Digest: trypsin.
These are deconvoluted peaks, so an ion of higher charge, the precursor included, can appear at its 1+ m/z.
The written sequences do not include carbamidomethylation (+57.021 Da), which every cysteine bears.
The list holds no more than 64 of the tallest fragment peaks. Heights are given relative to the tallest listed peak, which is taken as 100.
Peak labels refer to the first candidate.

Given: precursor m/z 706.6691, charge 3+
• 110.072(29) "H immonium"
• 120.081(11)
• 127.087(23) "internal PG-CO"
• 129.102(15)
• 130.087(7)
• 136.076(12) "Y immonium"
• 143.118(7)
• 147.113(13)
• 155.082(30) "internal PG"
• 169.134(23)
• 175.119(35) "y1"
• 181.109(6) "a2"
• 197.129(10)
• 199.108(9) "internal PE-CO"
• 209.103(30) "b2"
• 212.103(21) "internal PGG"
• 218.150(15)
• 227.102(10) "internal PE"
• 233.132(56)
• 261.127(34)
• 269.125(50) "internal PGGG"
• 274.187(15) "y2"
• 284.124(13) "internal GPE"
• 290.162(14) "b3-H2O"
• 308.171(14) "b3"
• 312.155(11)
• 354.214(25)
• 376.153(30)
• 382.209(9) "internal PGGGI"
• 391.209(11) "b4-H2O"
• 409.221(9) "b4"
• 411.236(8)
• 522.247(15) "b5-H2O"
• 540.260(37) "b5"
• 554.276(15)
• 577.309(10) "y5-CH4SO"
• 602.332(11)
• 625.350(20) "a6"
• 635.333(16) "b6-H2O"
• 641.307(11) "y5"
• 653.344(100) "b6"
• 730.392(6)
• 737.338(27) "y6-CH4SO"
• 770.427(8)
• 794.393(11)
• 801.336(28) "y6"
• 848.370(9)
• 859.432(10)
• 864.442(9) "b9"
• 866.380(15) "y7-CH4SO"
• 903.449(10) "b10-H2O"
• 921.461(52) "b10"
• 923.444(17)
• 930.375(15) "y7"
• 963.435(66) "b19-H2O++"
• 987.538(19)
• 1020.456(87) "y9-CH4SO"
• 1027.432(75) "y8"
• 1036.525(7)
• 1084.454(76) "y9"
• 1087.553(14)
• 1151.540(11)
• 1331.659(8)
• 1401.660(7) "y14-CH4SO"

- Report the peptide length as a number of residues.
  The peptide is 20 residues long.

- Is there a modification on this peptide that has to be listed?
  Yes, the peptide has oxidation on M16.

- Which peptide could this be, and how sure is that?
  HAVTMLPGGGIGPECM(ox)GYVR - almost certain, 99%